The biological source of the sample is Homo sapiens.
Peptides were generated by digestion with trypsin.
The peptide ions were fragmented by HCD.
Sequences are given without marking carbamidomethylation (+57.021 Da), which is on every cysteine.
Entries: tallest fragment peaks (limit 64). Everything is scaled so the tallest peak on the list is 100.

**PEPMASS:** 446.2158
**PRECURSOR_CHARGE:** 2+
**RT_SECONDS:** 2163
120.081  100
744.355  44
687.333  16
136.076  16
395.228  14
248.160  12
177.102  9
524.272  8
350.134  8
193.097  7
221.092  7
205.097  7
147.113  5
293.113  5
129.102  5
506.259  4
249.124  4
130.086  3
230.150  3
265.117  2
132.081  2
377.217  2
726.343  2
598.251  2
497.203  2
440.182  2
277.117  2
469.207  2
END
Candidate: FGYQ[Deamidated]FTK (confidence 0.99)
Modifications: deamidation on Q4
Elemental formula: C44H58N8O12
Calculated monoisotopic mass: 890.4174 Da
Bond coverage: 6 of 6
Taxon: Homo sapiens
Neutral mass: 890.417 Da
Residues the ladder does not order: none
Peaks accounted for:
ion	m/z
imm(F)	120.081
y1-H2O+	129.102
y1-NH3+	130.086
imm(Y)	136.076
y1+	147.113
a2+	177.102
int. GY-CO	193.097
b2+	205.097
int. GY	221.092
y2-H2O+	230.150
y2+	248.160
int. FT	249.124
int. YQ[Deamidated]-CO	265.117
int. Q[Deamidated]F	277.117
int. YQ[Deamidated]	293.113
int. GYQ[Deamidated]	350.134
y3-H2O+	377.217
y3+	395.228
int. YQ[Deamidated]F	440.182
a4+	469.207
b4+	497.203
y4-H2O+	506.259
y4+	524.272
y5+	687.333
y6-H2O+	726.343
y6+	744.355